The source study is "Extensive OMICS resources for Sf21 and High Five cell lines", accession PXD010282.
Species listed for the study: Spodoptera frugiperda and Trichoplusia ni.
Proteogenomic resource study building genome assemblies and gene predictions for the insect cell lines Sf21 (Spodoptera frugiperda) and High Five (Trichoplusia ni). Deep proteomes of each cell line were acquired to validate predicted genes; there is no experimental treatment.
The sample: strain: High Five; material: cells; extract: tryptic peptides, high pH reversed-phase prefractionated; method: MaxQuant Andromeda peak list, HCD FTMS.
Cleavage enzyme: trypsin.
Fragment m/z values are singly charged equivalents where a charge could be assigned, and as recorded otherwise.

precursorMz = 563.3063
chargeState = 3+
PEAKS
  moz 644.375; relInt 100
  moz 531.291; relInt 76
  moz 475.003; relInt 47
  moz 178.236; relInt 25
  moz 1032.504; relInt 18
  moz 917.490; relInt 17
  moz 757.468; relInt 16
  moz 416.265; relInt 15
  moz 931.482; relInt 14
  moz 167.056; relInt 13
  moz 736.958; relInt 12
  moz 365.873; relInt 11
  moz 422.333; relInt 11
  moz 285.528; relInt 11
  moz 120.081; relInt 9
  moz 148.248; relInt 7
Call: TGTLVALDC[Carbamidomethyl]LLDQLR (fairly confident)
Bonds covered: 6 of 14; Protein: protein-tyrosine-phosphatase (LOC113497970, A0A7E5VZB1); Measured neutral mass: 1686.897 Da; Order taken from the database: T1-L7, Q13-R15
Identified fragments: 416.265 [y3]; 531.291 [y4]; 644.375 [y5]; 757.468 [y6]; 917.490 [y7]; 1032.504 [y8]